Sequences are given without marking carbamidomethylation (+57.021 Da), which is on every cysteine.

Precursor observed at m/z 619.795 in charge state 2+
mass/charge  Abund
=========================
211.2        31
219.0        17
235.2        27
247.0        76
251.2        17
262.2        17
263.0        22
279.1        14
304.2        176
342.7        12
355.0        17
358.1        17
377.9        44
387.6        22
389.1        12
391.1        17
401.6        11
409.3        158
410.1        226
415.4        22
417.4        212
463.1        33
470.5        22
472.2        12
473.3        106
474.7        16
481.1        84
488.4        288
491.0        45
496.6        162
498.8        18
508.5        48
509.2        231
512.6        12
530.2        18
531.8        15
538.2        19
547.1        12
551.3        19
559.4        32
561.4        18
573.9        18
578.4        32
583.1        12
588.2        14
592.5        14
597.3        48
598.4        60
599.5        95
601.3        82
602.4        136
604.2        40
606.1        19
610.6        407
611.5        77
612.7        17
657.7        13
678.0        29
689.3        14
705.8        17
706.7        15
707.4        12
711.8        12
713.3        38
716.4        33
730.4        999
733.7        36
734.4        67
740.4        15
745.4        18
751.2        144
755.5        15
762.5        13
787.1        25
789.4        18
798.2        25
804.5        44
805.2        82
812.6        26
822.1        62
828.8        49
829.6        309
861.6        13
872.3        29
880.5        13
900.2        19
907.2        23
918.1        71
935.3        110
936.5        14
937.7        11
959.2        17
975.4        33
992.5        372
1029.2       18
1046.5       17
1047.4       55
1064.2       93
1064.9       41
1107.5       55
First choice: MDYVNQALER (prob. 99%)
Share of listed intensity explained: 65%; Bonds covered: 7 of 9; Neutral mass: 1237.575 Da; Order taken from the database: N5-Q6, E9-R10
Ion assignments: [(247.0, "b2"), (304.2, "y2"), (410.1, "b3"), (415.4, "y7^2"), (417.4, "y3"), (481.1, "a4"), (488.4, "y4"), (496.6, "y8^2"), (509.2, "b4"), (598.4, "y5-H2O"), (610.6, "precursor-H2O^2"), (713.3, "y6-NH3"), (730.4, "y6"), (734.4, "b6-NH3"), (751.2, "b6"), (805.2, "b7-NH3"), (822.1, "b7"), (829.6, "y7"), (935.3, "b8"), (975.4, "y8-NH3"), (992.5, "y8"), (1047.4, "b9-NH3"), (1107.5, "y9")]

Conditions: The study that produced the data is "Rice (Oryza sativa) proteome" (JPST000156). Sample organism: Oryza sativa. Experimental condition: material: undifferentiated cultured cells; extract: tryptic digest; fraction: SCX fraction 2. Proteolysis: trypsin. MS instrument: LTQ Orbitrap. Expect fragment mass errors of up to 0.5 m/z.